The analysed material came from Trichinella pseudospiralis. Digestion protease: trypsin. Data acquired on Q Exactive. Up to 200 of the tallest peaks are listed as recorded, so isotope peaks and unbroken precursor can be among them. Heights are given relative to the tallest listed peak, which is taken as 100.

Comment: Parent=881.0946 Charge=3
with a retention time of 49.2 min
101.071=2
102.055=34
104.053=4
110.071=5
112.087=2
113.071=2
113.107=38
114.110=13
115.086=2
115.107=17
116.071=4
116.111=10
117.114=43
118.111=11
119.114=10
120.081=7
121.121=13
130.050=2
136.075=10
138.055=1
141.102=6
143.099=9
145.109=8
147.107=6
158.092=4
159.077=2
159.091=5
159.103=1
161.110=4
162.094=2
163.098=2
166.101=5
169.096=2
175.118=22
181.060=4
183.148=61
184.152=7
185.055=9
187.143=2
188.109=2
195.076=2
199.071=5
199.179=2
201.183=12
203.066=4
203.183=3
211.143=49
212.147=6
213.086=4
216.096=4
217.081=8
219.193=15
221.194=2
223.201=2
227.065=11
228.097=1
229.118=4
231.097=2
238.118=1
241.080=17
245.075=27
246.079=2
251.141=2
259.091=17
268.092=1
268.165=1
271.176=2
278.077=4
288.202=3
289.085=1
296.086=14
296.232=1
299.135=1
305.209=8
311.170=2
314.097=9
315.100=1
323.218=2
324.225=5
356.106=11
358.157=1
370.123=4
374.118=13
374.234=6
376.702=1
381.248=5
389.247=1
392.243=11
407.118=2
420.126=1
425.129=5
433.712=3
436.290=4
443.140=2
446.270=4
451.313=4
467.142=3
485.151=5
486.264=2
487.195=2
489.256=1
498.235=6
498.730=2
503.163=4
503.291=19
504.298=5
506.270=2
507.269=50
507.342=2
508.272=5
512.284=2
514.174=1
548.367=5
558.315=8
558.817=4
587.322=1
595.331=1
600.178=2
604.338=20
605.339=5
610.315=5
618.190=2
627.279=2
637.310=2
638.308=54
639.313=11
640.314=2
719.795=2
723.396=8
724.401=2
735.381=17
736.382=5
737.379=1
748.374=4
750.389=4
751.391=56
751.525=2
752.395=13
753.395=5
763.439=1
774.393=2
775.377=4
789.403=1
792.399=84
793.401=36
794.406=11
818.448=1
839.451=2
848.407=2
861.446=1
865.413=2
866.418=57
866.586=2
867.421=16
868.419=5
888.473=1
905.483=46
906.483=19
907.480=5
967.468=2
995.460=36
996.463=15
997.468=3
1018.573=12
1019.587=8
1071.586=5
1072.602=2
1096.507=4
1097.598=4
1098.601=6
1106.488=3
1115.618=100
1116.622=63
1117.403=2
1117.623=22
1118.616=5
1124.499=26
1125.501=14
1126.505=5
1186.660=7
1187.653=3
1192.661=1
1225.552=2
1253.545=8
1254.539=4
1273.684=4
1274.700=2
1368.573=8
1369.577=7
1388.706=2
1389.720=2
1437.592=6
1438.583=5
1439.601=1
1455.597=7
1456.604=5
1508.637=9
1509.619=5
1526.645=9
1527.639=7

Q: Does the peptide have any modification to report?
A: Yes, it is modified: an iTRAQ 8-plex tag on the N-terminus.

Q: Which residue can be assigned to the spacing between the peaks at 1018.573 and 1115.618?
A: Gap: 97.045 | Match: proline (P) | Residue mass: 97.053

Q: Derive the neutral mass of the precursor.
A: 2640.262 Da, where the mass equals 3 times (m/z − 1.00728).

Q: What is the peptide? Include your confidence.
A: [+304.2054]-SDMIDEEEDSAPLIGMTGGTLR, almost certain, 99%

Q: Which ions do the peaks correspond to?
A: 1115.62: y11, 792.40: y8, 1116.62: y11 iso1, 183.15: internal PL-CO, 866.42: b5, 751.39: b4, 638.31: b3, 507.27: b2, 211.14: internal PL, 905.48: y9, 117.11: reporter ion, 113.11: reporter ion, 995.46: b6, 793.40: y8 iso1, 102.06: imm. E, 245.08: internal DE, 1124.50: b7, 175.12: y1, 1117.62: y11 iso2, 604.34: y6, 503.29: y5, 906.48: y9 iso1, 259.09: internal EE, 735.38: y7, 115.11: reporter ion, 241.08: internal EE-H2O, 867.42: b5 iso1, 996.46: b6 iso1, 1125.50: b7 iso1, 752.40: b4 iso1, 114.11: reporter ion, 374.12: internal DEE, 121.12: reporter ion, 1018.57: y10, 227.07: internal DE-H2O, 794.41: y8 iso2, 118.11: reporter ion, 356.11: internal DEE-H2O, 639.31: b3 iso1, 392.24: b1, 119.11: reporter ion, 116.11: reporter ion, 185.06: internal DS-H2O, 1526.65: b11, 1508.64: b11-H2O, 558.32: y11^2, 305.21: tag ion, 1368.57: b9, 723.40: a4, 217.08: internal DE-CO, 1253.55: b8, 1527.64: b11 iso1, 1369.58: b9 iso1, 184.15: internal PL-CO iso1, 1455.60: b10, 1186.66: y12, 141.10: internal AP-CO, 1437.59: b10-H2O, 1098.60: y11-NH3, 212.15: internal PL iso1, 508.27: b2 iso1, 1456.60: b10 iso1, 381.25: internal PLIG, 736.38: y7 iso1, 324.23: internal PLI, 1438.58: b10-H2O iso1, 605.34: y6 iso1, 907.48: y9 iso2, 504.30: y5 iso1, 610.32: a3, 753.40: b4 iso2, 1126.51: b7 iso2, 868.42: b5 iso2, 1254.54: b8 iso1, 503.16: internal DEEE, 104.05: imm. M, 775.38: y8-NH3, 1096.51: a7, 446.27: y4, 1097.60: y11-H2O, 558.82: y11^2 iso1, 158.09: y1-NH3, 1273.68: y13, 229.12: internal ID, 216.10: internal TGG, 203.07: internal DS, 1187.65: y12 iso1, 997.47: b6 iso2, 1106.49: b7-H2O, 288.20: y2, 159.08: internal SA, 967.47: a6, 724.40: a4 iso1, 271.18: y2-NH3, 169.10: internal AP, 774.39: y8-H2O, 848.41: b5-H2O, 112.09: imm. R-NH3, 1389.72: y14 iso1, 231.10: internal EE-CO, 486.26: y5-NH3, 246.08: internal DE iso1, 1225.55: a8, 640.31: b3 iso2, 512.28: internal PLIGM, 1388.71: y14, 358.16: internal IDE, 489.26: b2-H2O, 389.25: y3

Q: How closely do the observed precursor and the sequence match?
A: Computed m/z 881.0928, giving +2.0 ppm error.

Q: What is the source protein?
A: Uncharacterized protein (T4D_873, A0A0V1FBN3), residues 266 to 287.